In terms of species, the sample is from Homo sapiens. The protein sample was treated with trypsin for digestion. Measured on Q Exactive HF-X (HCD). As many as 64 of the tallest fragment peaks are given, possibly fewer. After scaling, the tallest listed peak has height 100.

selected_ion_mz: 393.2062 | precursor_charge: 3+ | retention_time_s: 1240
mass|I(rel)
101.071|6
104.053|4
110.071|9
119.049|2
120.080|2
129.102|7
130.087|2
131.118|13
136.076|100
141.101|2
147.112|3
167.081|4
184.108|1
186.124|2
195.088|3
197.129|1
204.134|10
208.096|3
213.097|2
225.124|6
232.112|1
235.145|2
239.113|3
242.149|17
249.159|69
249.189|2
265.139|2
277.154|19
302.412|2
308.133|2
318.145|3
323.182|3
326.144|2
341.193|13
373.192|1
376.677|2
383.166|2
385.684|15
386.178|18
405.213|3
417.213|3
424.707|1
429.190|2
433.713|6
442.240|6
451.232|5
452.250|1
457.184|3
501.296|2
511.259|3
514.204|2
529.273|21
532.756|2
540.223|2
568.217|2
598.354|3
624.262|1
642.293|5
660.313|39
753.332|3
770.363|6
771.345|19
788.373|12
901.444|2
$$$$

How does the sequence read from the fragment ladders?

The neutral mass of the precursor (m/z 393.2062, 3+) is 1176.597 Da.

y ions: C-terminus first, starting mass water plus a proton (19.018):
y1 147.112: +128.094 = K
y2 204.134: +57.022 = G
y3 341.193: +137.059 = H
y4 442.240: +101.047 = T
y5 529.273: +87.033 = S
y6 660.313: +131.040 = M
y7 788.373: +128.060 = Q
Beyond the last y ion, up to the whole peptide (MH+): 389.23 = a gap, left open

So far the sequence reads [389.23]QMSTHGK, with masses in place of the unread parts.

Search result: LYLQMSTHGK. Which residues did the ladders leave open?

389.23: LYL, 389.231 by calculation
Calculated mass 1176.596 Da; observed 1176.597 Da.

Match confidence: 0.99
Fragment ions:
  147.112 y1
  204.134 y2
  341.193 y3
  442.240 y4
  529.273 y5
  265.139 y5²⁺
  660.313 y6
  788.373 y7
  451.232 y8²⁺
  277.154 b2
  129.102 y1-H2O
  130.087 y1-NH3
  186.124 y2-H2O
  323.182 y3-H2O
  511.259 y5-H2O
  770.363 y7-H2O
  771.345 y7-NH3
  385.684 y7-H2O²⁺
  386.178 y7-NH3²⁺
  249.159 a2
  195.088 int(HG)
  239.113 int(TH)
  242.149 int(LQ)
  308.133 int(STH-H2O)
  326.144 int(STH)
  373.192 int(LQM)
  383.166 int(STHG)
  405.213 int(YLQ)
  457.184 int(MSTH)
  101.071 imm(Q)
  104.053 imm(M)
  110.071 imm(H)
  136.076 imm(Y)